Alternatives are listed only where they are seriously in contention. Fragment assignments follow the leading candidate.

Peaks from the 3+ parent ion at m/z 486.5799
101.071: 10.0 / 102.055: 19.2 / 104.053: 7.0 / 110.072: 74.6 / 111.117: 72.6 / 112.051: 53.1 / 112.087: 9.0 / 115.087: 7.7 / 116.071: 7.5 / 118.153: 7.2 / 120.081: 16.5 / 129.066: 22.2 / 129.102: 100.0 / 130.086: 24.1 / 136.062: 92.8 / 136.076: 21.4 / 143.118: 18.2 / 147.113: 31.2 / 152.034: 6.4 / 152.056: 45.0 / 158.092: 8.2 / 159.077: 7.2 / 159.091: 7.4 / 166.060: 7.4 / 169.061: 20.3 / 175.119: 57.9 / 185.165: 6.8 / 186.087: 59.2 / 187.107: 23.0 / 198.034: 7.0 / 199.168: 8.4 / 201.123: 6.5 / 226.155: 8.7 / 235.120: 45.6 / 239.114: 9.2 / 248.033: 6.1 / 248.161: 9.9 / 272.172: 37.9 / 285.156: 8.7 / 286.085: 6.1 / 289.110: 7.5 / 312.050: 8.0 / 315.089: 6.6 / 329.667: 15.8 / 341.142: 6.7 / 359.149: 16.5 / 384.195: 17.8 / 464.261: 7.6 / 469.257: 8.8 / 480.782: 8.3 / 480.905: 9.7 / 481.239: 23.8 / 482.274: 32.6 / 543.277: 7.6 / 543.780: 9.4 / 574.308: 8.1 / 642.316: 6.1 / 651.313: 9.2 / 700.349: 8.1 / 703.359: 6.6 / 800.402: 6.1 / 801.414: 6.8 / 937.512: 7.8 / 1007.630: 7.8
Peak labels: imm E at 102.055; imm R-17 at 112.087; y1-17 at 158.092; imm W at 159.091; y1 at 175.119; b5^2+ at 329.667; precursor-17^3+ at 480.905; y9^2+ at 543.277; y9^2+ isotope at 543.780; y5 at 574.308; b11^2+ at 642.316; y11^2+ at 651.313; y6 at 703.359; y7 at 800.402
Match: RSEERPEWAAAR
Confidence: 90%
Modifications: none | Monoisotopic mass: 1456.7171 Da | Residues the ladder does not order: S2-E3, E4-R5, W8-A11

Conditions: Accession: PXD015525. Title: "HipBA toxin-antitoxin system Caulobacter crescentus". The sample was obtained from Caulobacter vibrioides NA1000. Sample conditions: strain: NA1000; material: cells; genotype: wild type; time: exponential phase; medium: PYE; extract: SCX fraction, IMAC phosphopeptide enrichment. The digesting enzyme was trypsin. Spectra were acquired by HCD fragmentation; the instrument was Q Exactive.